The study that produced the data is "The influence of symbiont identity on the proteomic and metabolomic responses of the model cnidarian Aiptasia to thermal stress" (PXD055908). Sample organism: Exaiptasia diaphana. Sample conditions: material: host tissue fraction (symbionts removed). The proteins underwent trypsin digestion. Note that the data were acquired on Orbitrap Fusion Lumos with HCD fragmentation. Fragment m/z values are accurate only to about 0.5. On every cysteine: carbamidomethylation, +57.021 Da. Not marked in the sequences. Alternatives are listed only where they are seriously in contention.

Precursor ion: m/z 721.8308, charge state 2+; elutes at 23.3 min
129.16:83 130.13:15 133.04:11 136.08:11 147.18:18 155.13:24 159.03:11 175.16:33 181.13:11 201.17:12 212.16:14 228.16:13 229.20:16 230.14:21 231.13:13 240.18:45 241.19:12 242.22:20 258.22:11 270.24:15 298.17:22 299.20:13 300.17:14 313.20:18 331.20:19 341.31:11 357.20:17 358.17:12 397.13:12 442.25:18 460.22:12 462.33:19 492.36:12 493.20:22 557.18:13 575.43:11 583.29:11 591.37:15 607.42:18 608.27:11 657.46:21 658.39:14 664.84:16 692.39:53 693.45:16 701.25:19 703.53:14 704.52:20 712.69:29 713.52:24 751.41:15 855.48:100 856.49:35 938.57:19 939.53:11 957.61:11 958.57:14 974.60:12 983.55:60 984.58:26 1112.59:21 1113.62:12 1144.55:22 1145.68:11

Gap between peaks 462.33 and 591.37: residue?
For a gap of 129.04, the match is glutamate (E), with residue mass 129.04.

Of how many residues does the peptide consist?
12 residues long.

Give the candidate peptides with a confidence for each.
1. GGDTEKYTETWR (secure)

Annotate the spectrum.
{"855.48": "y6", "983.55": "y7", "692.39": "y5", "856.49": "y6 M+1", "175.16": "y1", "984.58": "y7 M+1", "1112.59": "y8", "230.14": "b3", "331.20": "b4", "462.33": "y3", "442.25": "b5-H2O", "607.42": "y9++", "313.20": "b4-H2O", "664.84": "y10++", "693.45": "y5 M+1", "591.37": "y4", "751.41": "b7", "212.16": "b3-H2O", "492.36": "y7++", "460.22": "b5", "1113.62": "y8 M+1", "136.08": "imm. Y", "159.03": "imm. W"}